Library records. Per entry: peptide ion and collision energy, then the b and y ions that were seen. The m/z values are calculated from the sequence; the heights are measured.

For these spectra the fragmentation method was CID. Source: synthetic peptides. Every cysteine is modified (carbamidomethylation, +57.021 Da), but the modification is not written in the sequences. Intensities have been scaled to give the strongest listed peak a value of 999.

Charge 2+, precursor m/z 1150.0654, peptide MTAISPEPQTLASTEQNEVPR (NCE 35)
371.240 -> 60 y3; 417.217 -> 20 b4;
500.283 -> 40 y4; 504.249 -> 60 b5;
614.326 -> 60 y5; 730.344 -> 120 b7;
736.871 -> 20 y13++; 742.384 -> 80 y6;
785.397 -> 270 y14++; 849.918 -> 20 y15++;
871.427 -> 140 y7; 898.445 -> 390 y16++;
941.961 -> 999 y17++; 955.455 -> 50 b9;
972.474 -> 140 y8; 998.503 -> 160 y18++;
1034.021 -> 140 y19++; 1056.503 -> 50 b10;
1059.506 -> 440 y9; 1084.545 -> 10 y20++;
1130.544 -> 400 y10; 1169.587 -> 60 b11;
1240.624 -> 180 b12; 1243.628 -> 130 y11;
1327.656 -> 40 b13; 1344.675 -> 130 y12;
1428.704 -> 30 b14; 1472.734 -> 10 y13;
1557.746 -> 30 b15; 1569.787 -> 659 y14;
1685.805 -> 30 b16; 1698.829 -> 30 y15;
1795.882 -> 380 y16; 1799.848 -> 20 b17;
1882.914 -> 190 y17; 1928.891 -> 50 b18

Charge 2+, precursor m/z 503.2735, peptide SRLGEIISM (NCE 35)
150.058 -> 70 y1; 237.090 -> 529 y2;
244.140 -> 20 b2; 350.174 -> 100 y3;
385.232 -> 70 b7++; 414.246 -> 20 b4;
428.748 -> 280 b8++; 459.758 -> 20 y8++;
463.258 -> 60 y4; 543.289 -> 70 b5;
656.373 -> 180 b6; 762.407 -> 40 y7;
769.457 -> 999 b7; 856.489 -> 250 b8

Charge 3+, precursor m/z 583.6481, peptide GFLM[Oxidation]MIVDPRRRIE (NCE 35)
205.097 -> 40 b2; 261.145 -> 40 y2;
318.181 -> 50 b3; 413.754 -> 999 y6++;
417.246 -> 20 y3; 465.217 -> 80 b4;
471.267 -> 120 y7++; 520.802 -> 110 y8++;
573.347 -> 20 y4; 577.344 -> 60 y9++;
596.257 -> 20 b5; 642.864 -> 160 y10++;
666.849 -> 30 b11++; 709.341 -> 60 b6;
716.382 -> 320 y11++; 729.448 -> 30 y5;
772.924 -> 340 y12++; 801.442 -> 200 b13++;
808.410 -> 80 b7; 826.501 -> 50 y6;
923.437 -> 60 b8; 941.528 -> 20 y7;
1020.489 -> 30 b9

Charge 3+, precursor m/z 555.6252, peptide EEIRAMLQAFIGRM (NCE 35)
238.636 -> 20 y4++; 259.092 -> 20 b2;
306.159 -> 50 y2; 312.170 -> 160 y5++;
347.689 -> 60 y6++; 363.181 -> 999 y3;
365.681 -> 30 b6++; 411.718 -> 140 y7++;
422.223 -> 90 b7++; 468.260 -> 130 y8++;
476.265 -> 969 y4; 486.253 -> 300 b8++;
521.771 -> 709 b9++; 528.278 -> 260 b4;
533.780 -> 90 y9++; 595.305 -> 350 b10++;
623.333 -> 829 y5; 647.350 -> 40 y11++;
651.847 -> 310 b11++; 680.358 -> 30 b12++;
694.370 -> 589 y6; 703.892 -> 140 y12++;
730.355 -> 40 b6; 758.409 -> 420 b13++;
822.429 -> 130 y7; 843.439 -> 70 b7;
935.513 -> 30 y8; 971.498 -> 40 b8;
1042.535 -> 80 b9; 1189.603 -> 20 b10

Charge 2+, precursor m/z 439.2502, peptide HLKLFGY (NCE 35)
182.081 -> 607 y1; 239.103 -> 529 y2;
251.150 -> 764 b2; 314.179 -> 39 y5++;
320.202 -> 215 b5++; 348.713 -> 392 b6++;
379.245 -> 78 b3; 386.171 -> 157 y3;
492.329 -> 137 b4; 499.255 -> 59 y4;
627.350 -> 999 y5; 639.398 -> 470 b5;
696.419 -> 372 b6; 740.434 -> 783 y6

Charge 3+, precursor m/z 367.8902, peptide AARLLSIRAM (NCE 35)
143.081 -> 42 b2; 150.058 -> 42 y1;
206.637 -> 42 b4++; 221.095 -> 42 y2;
245.644 -> 106 y4++; 263.179 -> 680 b5++;
289.160 -> 489 y5++; 299.183 -> 106 b3;
306.695 -> 255 b6++; 345.702 -> 106 y6++;
377.197 -> 319 y3; 412.267 -> 85 b4;
441.288 -> 106 b8++; 476.806 -> 255 b9++;
480.295 -> 404 y8++; 490.281 -> 425 y4;
515.813 -> 255 y9++; 525.351 -> 340 b5;
577.313 -> 999 y5; 612.383 -> 85 b6

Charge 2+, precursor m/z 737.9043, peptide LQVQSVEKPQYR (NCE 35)
242.150 -> 130 b2; 338.182 -> 40 y2;
341.218 -> 80 b3; 410.719 -> 30 y6++;
466.241 -> 20 y3; 469.277 -> 40 b4;
503.769 -> 60 y8++; 556.309 -> 40 b5;
563.294 -> 999 y4; 567.799 -> 130 y9++;
569.317 -> 10 b10++; 617.333 -> 649 y10++;
655.377 -> 70 b6; 681.362 -> 90 y11++;
691.389 -> 589 y5; 784.420 -> 80 b7;
820.431 -> 490 y6; 912.515 -> 60 b8;
919.500 -> 230 y7; 1006.532 -> 539 y8;
1009.568 -> 10 b9; 1134.590 -> 260 y9;
1137.626 -> 30 b10; 1233.659 -> 260 y10;
1300.690 -> 30 b11

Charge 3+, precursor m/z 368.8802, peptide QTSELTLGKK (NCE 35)
147.113 -> 95 y1; 273.684 -> 856 y5++;
330.226 -> 809 y6++; 332.229 -> 999 y3;
394.747 -> 143 y7++; 438.263 -> 856 y8++;
445.313 -> 951 y4; 446.188 -> 333 b4;
479.764 -> 238 b9++; 488.787 -> 143 y9++;
546.361 -> 476 y5

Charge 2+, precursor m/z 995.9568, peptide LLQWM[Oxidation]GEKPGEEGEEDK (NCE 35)
355.234 -> 100 b3; 541.313 -> 100 b4;
577.246 -> 500 y5; 578.795 -> 100 b10++;
688.349 -> 300 b5; 706.289 -> 400 y6;
707.837 -> 100 b12++; 818.843 -> 400 y14++;
865.391 -> 100 b15++; 874.413 -> 999 b7;
882.873 -> 400 y15++; 892.353 -> 100 y8;
922.904 -> 500 b16++; 939.415 -> 200 y16++;
989.406 -> 699 y9; 1002.508 -> 100 b8;
1099.560 -> 200 b9; 1117.501 -> 599 y10;
1246.543 -> 100 y11; 1285.625 -> 300 b11;
1303.565 -> 699 y12; 1414.667 -> 300 b12;
1450.600 -> 200 y13; 1600.731 -> 200 b14;
1636.680 -> 200 y14; 1729.774 -> 200 b15;
1844.801 -> 100 b16

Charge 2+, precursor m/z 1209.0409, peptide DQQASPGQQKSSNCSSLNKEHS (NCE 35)
372.151 -> 20 y3; 443.188 -> 39 b4;
500.246 -> 39 y4; 530.221 -> 59 b5;
614.289 -> 118 y5; 727.373 -> 39 y6;
812.353 -> 39 b8; 814.405 -> 59 y7;
901.437 -> 78 y8; 902.400 -> 20 b17++;
940.412 -> 78 b9; 944.434 -> 999 y17++;
987.950 -> 294 y18++; 1023.469 -> 157 y19++;
1061.468 -> 39 y9; 1068.507 -> 59 b10;
1087.990 -> 333 b20++; 1151.527 -> 685 y21++;
1155.539 -> 176 b11; 1156.520 -> 666 b21++;
1175.511 -> 157 y10; 1242.571 -> 39 b12;
1262.543 -> 176 y11; 1349.575 -> 294 y12;
1356.614 -> 98 b13; 1477.670 -> 157 y13;
1516.645 -> 59 b14; 1603.677 -> 59 b15;
1605.729 -> 20 y14; 1690.708 -> 39 b16;
1733.787 -> 20 y15; 1790.809 -> 39 y16;
1803.793 -> 39 b17; 1887.861 -> 333 y17;
1974.893 -> 59 y18

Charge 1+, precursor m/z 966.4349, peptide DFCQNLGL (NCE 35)
423.133 -> 20 b3; 544.309 -> 20 y5;
551.192 -> 30 b4; 665.235 -> 100 b5;
704.340 -> 70 y6; 778.319 -> 999 b6;
835.340 -> 200 b7